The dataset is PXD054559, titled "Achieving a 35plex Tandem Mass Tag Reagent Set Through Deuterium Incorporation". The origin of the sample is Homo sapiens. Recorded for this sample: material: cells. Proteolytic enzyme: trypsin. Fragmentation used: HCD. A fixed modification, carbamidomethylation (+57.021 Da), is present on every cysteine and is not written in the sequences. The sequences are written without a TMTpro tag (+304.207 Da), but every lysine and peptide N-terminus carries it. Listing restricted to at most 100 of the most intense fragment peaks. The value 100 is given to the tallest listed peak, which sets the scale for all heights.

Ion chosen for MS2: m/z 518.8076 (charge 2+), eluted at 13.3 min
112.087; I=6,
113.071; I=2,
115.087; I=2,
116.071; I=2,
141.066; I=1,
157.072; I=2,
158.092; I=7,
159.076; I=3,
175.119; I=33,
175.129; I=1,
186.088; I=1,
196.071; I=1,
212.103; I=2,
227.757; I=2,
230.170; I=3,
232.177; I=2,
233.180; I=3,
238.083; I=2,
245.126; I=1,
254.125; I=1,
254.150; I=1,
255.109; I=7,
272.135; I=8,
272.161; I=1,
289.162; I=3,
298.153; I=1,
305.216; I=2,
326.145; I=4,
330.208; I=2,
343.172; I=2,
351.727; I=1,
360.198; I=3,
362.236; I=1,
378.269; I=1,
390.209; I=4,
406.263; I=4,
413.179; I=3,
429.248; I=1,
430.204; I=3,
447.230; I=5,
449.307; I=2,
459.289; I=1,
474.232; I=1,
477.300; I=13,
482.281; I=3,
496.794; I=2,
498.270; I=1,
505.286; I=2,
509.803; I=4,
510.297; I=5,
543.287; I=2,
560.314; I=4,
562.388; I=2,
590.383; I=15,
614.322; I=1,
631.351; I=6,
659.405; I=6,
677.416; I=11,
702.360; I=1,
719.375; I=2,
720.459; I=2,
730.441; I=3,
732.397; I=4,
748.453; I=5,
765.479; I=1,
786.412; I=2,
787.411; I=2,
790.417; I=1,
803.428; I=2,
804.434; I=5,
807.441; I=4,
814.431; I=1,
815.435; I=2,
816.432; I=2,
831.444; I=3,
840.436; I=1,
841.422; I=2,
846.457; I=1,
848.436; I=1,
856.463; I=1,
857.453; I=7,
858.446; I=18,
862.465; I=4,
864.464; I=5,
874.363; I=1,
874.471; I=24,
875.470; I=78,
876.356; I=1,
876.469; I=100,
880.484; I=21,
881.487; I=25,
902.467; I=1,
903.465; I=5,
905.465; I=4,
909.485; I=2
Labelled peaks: 175.119 -> y1 +R; 289.162 -> y2 +N; 360.198 -> y3 +A; 447.230 -> y4 +S; 560.314 -> y5 +L; 631.351 -> y6 +A; 406.263 -> b1 +T; 477.300 -> b2 +A; 590.383 -> b3 +L; 677.416 -> b4 +S; 748.453 -> b5 +A; 158.092 -> y1-NH3; 272.135 -> y2-NH3; 343.172 -> y3-NH3; 430.204 -> y4-NH3; 543.287 -> y5-NH3; 614.322 -> y6-NH3; 459.289 -> b2-H2O; 659.405 -> b4-H2O; 730.441 -> b5-H2O; 378.269 -> a1; 449.307 -> a2; 562.388 -> a3; 720.459 -> a5; 509.803 -> prec-H2O 2+; 510.297 -> prec-NH3 2+; 254.150 -> internal ALS-H2O; 272.161 -> internal ALS; 112.087 -> imm. R-NH3; 305.216 -> whole tag
First choice: TALSANR
Confidence in the match: 99%
Calculated monoisotopic mass: 1035.5997 Da
Error: +0.9 ppm
Share of listed intensity explained: 29%
Cleavages seen: 6 of 6
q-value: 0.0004
From protein: Unconventional myosin-Ic (MYO1C, O00159)
Location: 1006-1012
Organism: Homo sapiens
Neutral mass: 1035.601 Da